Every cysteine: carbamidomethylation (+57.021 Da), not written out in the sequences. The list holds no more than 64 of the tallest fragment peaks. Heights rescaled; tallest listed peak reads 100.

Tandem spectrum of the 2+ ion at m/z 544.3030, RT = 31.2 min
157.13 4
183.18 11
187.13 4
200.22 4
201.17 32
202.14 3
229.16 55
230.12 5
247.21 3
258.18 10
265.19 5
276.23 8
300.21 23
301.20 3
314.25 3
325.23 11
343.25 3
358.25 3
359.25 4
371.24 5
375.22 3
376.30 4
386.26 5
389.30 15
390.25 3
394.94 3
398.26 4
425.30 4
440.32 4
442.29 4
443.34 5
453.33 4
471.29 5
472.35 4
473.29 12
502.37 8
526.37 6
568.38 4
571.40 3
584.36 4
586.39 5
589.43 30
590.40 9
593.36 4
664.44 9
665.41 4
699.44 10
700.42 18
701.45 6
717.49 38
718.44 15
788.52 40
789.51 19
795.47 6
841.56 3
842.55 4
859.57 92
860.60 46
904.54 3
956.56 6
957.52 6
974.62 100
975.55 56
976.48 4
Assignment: IDAAQSLLEK
Estimated confidence: 0.99
PTMs: none; Molecular formula: C47H82N12O17; Calculated monoisotopic mass: 1086.5921 Da; Precursor error: -0.6 ppm; Explained intensity: 83%; Backbone bonds with an ion: 8 of 9; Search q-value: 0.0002; Order not fixed by the main ion series: E9-K10
Explained peaks: y2 276.23, y3 389.30, y4 502.37, y5 589.43, y6 717.49, y6 2+ 359.25, y7 788.52, y7 2+ 394.94, y8 859.57, y9 974.62, b2 229.16, b3 300.21, b4 371.24, b6 586.39, b7 699.44, y2-H2O 258.18, y5-H2O 571.40, y6-NH3 700.42, y8-H2O 841.56, y8-NH3 842.55, y9-H2O 956.56, y9-NH3 957.52, b6-H2O 568.38, b8-NH3 795.47, a2 201.17, a4 343.25, a5 471.29, y3 isotope 390.25, y5 isotope 590.40, y6-NH3 isotope 701.45, y6 isotope 718.44, y7 isotope 789.51, y8 isotope 860.60, y9 isotope 975.55

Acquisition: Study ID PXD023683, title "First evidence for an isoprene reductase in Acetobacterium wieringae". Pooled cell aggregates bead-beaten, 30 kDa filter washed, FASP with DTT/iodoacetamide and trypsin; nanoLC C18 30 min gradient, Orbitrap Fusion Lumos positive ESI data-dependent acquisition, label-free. Sample conditions: organism: enrichment culture (Acetobacterium wieringae and Comamonas sp.); material: cells; medium: H2/bicarbonate minimal medium; treatment: isoprene; time: 10 days. The protein sample was treated with trypsin for digestion. Mass spectrometer: Orbitrap Fusion Lumos. Fragmentation method: HCD. The fragment scans are low resolution (about ±0.5 m/z).